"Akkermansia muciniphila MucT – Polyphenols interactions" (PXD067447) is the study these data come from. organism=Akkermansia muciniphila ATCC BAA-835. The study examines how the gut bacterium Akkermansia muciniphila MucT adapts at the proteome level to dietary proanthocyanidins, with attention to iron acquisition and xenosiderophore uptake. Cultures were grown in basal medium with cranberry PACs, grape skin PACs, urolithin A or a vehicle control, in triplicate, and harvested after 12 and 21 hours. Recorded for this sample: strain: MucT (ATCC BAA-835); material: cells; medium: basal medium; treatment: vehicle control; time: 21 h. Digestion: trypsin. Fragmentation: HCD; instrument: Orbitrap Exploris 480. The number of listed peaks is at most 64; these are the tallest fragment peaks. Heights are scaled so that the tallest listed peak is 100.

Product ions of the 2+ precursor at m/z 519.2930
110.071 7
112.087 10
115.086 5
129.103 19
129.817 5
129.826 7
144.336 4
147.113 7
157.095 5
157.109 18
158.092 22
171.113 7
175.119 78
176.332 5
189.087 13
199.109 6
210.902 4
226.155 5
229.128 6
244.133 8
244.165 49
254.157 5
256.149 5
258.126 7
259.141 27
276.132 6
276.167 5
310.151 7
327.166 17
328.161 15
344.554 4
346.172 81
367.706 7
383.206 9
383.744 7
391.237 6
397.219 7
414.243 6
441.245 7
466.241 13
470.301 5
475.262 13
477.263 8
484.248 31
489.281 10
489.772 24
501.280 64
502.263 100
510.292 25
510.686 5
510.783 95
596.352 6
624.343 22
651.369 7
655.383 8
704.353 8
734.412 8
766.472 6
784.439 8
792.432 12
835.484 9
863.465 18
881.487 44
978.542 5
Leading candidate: RPEQLPAAR, 90%
Modified residues: none
Calculated mass: 1036.5778 Da
Precursor mass error: -6.1 ppm
Cleavages seen: 6 of 8
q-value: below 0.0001
Protein match: FAD dependent oxidoreductase (Amuc_0116, B2ULR7)
Protein positions: 303-311
Measured neutral mass: 1036.571 Da
Order taken from the database: Q4-L5, P6-A7
Assigned peaks:
imm R-NH3	112.087
y1-H2O	157.109
y1-NH3	158.092
y1	175.119
y4-NH3^2	199.109
y2-NH3	229.128
b2	254.157
b3	383.206
y4-NH3	397.219
y4	414.243
y8^2	441.245
p-H2O^2	510.292
p-NH3^2	510.783
a5	596.352
b5	624.343
y6	655.383
y7	784.439
b7	792.432
b8	863.465
y8	881.487